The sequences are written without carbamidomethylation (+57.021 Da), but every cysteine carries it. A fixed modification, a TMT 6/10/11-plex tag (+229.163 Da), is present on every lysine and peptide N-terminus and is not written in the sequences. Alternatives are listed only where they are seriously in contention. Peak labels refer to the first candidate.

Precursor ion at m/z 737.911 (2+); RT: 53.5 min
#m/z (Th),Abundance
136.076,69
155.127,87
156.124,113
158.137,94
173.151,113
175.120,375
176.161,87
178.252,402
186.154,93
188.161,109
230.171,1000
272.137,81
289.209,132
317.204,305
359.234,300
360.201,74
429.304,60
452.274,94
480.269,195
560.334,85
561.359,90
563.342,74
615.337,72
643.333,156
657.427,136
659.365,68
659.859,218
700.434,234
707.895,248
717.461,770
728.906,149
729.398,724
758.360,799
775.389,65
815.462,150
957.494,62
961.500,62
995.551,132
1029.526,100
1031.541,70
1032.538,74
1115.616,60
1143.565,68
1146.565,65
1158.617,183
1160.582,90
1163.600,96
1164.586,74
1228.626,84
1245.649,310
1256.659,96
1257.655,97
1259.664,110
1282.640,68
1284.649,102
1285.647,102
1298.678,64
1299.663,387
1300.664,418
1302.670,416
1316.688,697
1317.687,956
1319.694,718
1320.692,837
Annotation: Y immonium at 136.08, y1 at 175.12, whole tag at 230.17, y2-NH3 at 272.14, a1 at 289.21, b1 at 317.20, y4^2 at 359.23, y3 at 360.20, a2 at 452.27, b2 at 480.27, a3 at 615.34, b3 at 643.33, y4-NH3 at 700.43, y4 at 717.46, prec-H2O^2 at 728.91, prec-NH3^2 at 729.40, b4 at 758.36, y5-NH3 at 815.46, y6 at 995.55, b5 at 1115.62, y7 at 1158.62
Candidates:
  SYYDKANR, secure
Intensity explained: 42%
Protein match: Small ribosomal subunit protein uS4 (rpsD, B8G1Z3)
Taxon: Desulfitobacterium hafniense
Neutral mass: 1473.807 Da
Residues whose order the peaks leave open: A6-N7

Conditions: organism=Desulfitobacterium hafniense DCB-2. Sample details: strain: DCB-2; material: cells; extract: OFF-Gel peptide fraction; fraction: 12. Protease used: trypsin. MS instrument: Orbitrap Fusion Lumos | fragmentation: HCD.